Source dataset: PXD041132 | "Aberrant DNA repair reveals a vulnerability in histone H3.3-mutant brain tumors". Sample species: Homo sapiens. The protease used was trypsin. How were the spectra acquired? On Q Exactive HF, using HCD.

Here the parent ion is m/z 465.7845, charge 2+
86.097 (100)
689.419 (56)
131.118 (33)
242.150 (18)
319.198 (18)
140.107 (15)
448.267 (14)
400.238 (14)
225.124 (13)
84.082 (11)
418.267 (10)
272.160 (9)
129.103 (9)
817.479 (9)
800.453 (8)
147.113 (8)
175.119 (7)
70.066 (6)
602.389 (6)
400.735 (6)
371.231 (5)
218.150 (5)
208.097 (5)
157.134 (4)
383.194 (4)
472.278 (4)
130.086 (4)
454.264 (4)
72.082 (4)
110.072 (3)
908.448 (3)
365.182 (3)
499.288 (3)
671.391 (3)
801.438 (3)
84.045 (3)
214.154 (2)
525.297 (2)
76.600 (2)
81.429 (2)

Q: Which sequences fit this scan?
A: LQSK[Propionyl]VTAK
Confidence in the match: 90%

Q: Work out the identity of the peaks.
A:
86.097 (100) immonium L/I
689.419 (56) y_6
131.118 (33) ?
242.150 (18) b_2
319.198 (18) y_3
140.107 (15) ?
448.267 (14) ?
400.238 (14) y_7-H2O++
225.124 (13) b_2-NH3
84.082 (11) immonium K-NH3
418.267 (10) y_4
272.160 (9) SK[Propionyl] internal
129.103 (9) y_1-H2O
817.479 (9) y_7
800.453 (8) y_7-NH3
147.113 (8) y_1
175.119 (7) ?
70.066 (6) ?
602.389 (6) y_5
400.735 (6) y_7-NH3++
371.231 (5) SK[Propionyl]V internal
218.150 (5) y_2
208.097 (5) ?
157.134 (4) ?
383.194 (4) ?
472.278 (4) SK[Propionyl]VT internal
130.086 (4) y_1-NH3
454.264 (4) ?
72.082 (4) immonium V
110.072 (3) ?
908.448 (3) ?
365.182 (3) ?
499.288 (3) QSK[Propionyl]V internal
671.391 (3) ?
801.438 (3) ?
84.045 (3) immonium Q-NH3
214.154 (2) a_2
525.297 (2) ?
76.600 (2) ?
81.429 (2) ?

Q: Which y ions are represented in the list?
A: y1, y2, y3, y4, y5, y6 and y7.